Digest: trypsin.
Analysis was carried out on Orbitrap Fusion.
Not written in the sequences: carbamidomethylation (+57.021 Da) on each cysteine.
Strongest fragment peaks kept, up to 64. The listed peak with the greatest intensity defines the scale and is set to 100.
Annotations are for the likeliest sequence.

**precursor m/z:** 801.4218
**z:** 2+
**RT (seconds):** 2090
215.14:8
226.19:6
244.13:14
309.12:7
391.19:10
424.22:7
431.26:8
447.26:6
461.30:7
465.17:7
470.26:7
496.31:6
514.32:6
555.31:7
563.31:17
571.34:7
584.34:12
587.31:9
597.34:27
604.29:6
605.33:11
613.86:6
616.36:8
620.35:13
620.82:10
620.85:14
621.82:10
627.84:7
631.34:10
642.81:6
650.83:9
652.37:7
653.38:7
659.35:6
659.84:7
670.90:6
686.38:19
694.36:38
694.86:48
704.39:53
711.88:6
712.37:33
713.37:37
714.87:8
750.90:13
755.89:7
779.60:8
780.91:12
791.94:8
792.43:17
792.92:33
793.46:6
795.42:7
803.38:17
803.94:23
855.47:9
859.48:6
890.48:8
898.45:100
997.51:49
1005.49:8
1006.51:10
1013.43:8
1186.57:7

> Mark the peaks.
b2 215.14; int. DK 244.13; y9^2 563.31; b5-18 587.31; y5 597.34; b5 605.33; y10^2 620.82; b6-18 686.38; y11^2 694.36; y11^2 13C 694.86; b6 704.39; y6 712.37; y12^2 750.90; prec-18^2 792.43; prec-17^2 792.92; b7 890.48; y7 898.45; y8 997.51; b8 1005.49

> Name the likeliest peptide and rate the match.
TLFDKVWDSHVVR, probability 99%

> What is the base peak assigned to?
The signal at m/z 898.45 corresponds to y7, namely the last 7 residues (WDSHVVR), charge 1+.

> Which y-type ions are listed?
y5, y6, y7, y8, y9, y10, y11 and y12.

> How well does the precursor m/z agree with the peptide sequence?
The calculated m/z comes out at 801.4254, for an error of -4.4 ppm.

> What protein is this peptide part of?
3-isopropylmalate dehydratase large subunit (leuC, A0AAC9CYC9, Flavobacterium anhuiense), residues 4 to 16.